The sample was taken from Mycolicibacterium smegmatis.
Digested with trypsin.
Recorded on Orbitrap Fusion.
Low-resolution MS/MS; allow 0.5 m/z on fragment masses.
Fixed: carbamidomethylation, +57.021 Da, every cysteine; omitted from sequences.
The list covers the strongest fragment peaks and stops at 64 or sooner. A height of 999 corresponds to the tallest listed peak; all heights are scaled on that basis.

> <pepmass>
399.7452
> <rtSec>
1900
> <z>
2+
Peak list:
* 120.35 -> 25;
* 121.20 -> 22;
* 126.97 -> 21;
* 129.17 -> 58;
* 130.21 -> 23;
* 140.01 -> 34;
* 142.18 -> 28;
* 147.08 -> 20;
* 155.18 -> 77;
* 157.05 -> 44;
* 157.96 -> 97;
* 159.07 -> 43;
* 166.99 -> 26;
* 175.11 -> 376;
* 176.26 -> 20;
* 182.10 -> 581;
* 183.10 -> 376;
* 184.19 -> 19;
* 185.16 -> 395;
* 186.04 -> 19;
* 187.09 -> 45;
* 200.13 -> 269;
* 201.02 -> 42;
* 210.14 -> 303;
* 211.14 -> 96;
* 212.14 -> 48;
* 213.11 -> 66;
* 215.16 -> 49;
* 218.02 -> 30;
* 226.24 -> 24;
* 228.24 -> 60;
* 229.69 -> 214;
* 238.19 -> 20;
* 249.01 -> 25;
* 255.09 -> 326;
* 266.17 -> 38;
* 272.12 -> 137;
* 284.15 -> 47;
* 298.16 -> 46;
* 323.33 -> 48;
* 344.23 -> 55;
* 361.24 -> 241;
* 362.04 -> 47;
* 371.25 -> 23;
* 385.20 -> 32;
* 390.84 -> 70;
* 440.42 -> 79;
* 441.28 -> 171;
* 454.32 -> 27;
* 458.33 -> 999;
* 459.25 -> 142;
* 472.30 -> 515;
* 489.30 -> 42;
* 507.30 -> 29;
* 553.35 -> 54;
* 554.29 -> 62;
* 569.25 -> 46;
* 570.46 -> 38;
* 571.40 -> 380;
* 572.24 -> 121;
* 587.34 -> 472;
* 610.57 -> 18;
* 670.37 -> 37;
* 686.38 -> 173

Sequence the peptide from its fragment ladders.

The precursor m/z of 399.7452 at charge 2+ translates to a neutral mass of 797.476 Da.

y series, read from the C-terminus, starting from water plus a proton (19.018):
y1 175.11: +156.09 = R
y ion 361.24: +186.13 = a gap consistent with W, or A + D, or E + G, or S + V
y ion 458.33: +97.09 = P
y ion 571.40: +113.07 = L/I
y ion 670.37: +98.97 = V
Gap from the last y ion to MH+: 128.11 = K/Q

Partial sequence: (K/Q)VLP[186.13]R. Each L may be isoleucine.

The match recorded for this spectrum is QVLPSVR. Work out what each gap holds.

Gap 186.13 -> SV (186.100)
Peptide mass: 797.476 Da (calculated).

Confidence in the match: secure, 99%
Fragment ions: 175.11 = y1 | 200.13 = a2 | 210.14 = b2-18 | 228.24 = b2 | 229.69 = y4^2+ | 323.33 = b3-18 | 344.23 = y3-17 | 361.24 = y3 | 441.28 = y4-17 | 458.33 = y4 | 459.25 = y4 isotope | 507.30 = b5-18 | 553.35 = y5-18 | 571.40 = y5 | 572.24 = y5 isotope | 670.37 = y6